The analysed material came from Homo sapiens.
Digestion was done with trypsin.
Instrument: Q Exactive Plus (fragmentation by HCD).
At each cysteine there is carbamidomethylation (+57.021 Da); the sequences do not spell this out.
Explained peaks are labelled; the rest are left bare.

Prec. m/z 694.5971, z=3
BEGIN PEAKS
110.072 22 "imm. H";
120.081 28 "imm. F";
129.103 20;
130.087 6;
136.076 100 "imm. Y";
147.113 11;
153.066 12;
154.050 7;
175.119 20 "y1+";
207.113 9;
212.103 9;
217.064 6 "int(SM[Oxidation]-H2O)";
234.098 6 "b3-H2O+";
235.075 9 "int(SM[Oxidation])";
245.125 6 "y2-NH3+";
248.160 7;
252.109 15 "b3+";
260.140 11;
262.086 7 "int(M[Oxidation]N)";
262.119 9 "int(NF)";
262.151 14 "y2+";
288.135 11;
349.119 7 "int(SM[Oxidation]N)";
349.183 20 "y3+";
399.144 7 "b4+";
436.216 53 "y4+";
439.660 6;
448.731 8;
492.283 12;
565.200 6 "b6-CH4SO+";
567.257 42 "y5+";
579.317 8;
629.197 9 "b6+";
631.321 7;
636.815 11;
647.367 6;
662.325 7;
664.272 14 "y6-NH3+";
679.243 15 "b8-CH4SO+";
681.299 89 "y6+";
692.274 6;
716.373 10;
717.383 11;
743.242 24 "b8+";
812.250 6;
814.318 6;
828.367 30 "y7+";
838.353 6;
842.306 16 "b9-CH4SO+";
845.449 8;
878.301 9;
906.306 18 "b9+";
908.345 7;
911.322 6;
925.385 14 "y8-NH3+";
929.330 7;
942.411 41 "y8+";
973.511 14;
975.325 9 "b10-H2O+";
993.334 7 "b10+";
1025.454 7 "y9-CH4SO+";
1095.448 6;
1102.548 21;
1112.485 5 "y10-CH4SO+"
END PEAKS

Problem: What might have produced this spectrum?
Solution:
1. GGHM[Oxidation]DDGGYSM[Oxidation]NFNMSSSR	99%

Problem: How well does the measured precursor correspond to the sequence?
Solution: The mass error is +1.0 ppm, as the calculated m/z is 694.5964.

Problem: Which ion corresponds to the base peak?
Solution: m/z 136.076 is labelled imm. Y, which refers to the immonium ion of tyrosine.